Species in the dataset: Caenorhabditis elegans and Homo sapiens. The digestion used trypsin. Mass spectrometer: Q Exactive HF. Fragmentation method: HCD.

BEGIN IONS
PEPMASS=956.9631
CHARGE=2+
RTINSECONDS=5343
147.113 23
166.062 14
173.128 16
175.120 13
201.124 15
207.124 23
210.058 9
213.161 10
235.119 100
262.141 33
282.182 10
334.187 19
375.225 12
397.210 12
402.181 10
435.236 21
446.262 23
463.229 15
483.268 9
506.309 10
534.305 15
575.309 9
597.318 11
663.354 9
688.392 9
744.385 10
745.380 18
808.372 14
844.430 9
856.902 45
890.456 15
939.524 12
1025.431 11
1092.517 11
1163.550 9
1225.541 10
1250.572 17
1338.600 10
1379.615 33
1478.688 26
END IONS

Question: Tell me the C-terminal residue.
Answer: K = lysine.

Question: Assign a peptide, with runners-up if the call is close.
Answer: SLPHVESASDSDLEAIDK 0.99

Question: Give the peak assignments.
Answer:
- 147.113: y_1
- 173.128: a_2
- 201.124: b_2
- 207.124: int(PH-CO)
- 235.119: int(PH)
- 262.141: y_2
- 334.187: int(PHV)
- 375.225: y_3
- 435.236: b_4
- 446.262: y_4
- 463.229: int(PHVE)
- 506.309: a_5
- 534.305: b_5
- 575.309: y_5
- 663.354: b_6
- 688.392: y_6
- 808.372: y_15++
- 856.902: y_16++
- 890.456: y_8
- 1092.517: y_10
- 1163.550: y_11
- 1225.541: b_12
- 1250.572: y_12
- 1338.600: b_13
- 1379.615: y_13
- 1478.688: y_14

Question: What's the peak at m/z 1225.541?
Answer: m/z 1225.541 is identified as b_12, representing the first 12 residues (SLPHVESASDSD), charge 1+.

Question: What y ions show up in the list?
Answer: y1, y2, y3, y4, y5, y6, y8, y10, y11, y12, y13, y14, y15 and y16.

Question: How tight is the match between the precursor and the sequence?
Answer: The m/z calculates to 956.9604, so the error is +2.9 ppm.

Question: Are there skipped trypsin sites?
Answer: No site was missed.